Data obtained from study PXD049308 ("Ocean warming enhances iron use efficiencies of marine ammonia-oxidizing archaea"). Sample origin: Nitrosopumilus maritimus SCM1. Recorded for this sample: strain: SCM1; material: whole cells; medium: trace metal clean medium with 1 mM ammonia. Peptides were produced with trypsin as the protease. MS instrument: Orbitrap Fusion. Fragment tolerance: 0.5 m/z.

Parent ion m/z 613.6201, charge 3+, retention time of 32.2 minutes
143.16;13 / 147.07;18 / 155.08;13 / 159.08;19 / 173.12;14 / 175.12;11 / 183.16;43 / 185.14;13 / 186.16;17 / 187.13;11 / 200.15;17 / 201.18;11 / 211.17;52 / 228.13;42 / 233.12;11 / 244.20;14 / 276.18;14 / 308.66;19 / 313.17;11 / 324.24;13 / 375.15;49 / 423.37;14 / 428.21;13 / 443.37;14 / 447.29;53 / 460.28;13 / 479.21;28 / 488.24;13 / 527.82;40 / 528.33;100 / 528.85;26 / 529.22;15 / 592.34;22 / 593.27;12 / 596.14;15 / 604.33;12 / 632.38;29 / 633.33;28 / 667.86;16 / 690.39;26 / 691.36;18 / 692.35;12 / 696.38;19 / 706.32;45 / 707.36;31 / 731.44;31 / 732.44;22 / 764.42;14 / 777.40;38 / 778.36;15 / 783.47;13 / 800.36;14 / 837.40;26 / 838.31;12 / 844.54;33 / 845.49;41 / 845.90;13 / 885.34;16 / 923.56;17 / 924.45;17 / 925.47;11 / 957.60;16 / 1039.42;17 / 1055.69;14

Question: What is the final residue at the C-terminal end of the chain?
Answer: Lysine, K.

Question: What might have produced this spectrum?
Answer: INFIGPSADSMNLC(+57.02)GDK
Estimated confidence: confident

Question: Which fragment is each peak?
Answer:
mz,ion
147.07,y1
479.21,y4
592.34,y5
706.32,y6
837.40,y7
924.45,y8
1039.42,y9
228.13,b2
375.15,b3
488.24,b4
800.36,b8
528.33,b5-NH3
200.15,a2
460.28,a4
838.31,y7 iso1
925.47,y8 iso1

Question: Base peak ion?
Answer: Ion b5-NH3 is the peak at m/z 528.33: the first 5 residues (INFIG), charge 1+ after loss of ammonia.

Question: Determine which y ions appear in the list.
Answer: y1, y4, y5, y6, y7, y8 and y9.